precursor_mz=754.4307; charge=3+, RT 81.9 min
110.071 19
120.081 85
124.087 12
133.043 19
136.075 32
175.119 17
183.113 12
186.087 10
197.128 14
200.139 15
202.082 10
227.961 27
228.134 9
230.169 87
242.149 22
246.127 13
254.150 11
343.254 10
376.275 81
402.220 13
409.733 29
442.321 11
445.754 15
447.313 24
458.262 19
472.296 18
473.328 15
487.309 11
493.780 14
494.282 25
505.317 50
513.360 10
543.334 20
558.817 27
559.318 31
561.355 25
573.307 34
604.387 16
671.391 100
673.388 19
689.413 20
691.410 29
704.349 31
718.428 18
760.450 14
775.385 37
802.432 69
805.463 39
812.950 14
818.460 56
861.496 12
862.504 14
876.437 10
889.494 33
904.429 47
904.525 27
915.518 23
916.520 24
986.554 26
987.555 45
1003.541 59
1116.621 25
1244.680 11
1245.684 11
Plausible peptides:
1. (+229.16)-LEAQFANLQIVSNVEK(+229.16), 90%
Precursor error: -5.7 ppm; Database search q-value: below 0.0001; Precursor neutral mass: 2260.270 Da; Residues whose order the peaks leave open: none
Fragment assignments:
120.081 immonium F
230.169 cleaved tag
343.254 b1
376.275 y1
472.296 b2
487.309 y2-H2O
505.317 y2
543.334 b3
604.387 y3
671.391 b4
718.428 y4
805.463 y5
818.460 b5
861.496 a6
889.494 b6
904.525 y6
1003.541 b7
1116.621 b8
1244.680 b9
1245.684 b9 isotope

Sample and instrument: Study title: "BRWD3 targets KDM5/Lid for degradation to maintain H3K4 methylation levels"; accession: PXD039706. Taxon: Drosophila melanogaster. Experimental condition: material: embryos; time: 18-24 h after egg laying; extract: anti-HA immunoprecipitation; mixed conditions: BRWD3-HA IP and Oregon-R control IP, 3 replicates each. For digestion, trypsin was used. Fragmentation by HCD; spectra measured on Orbitrap Fusion.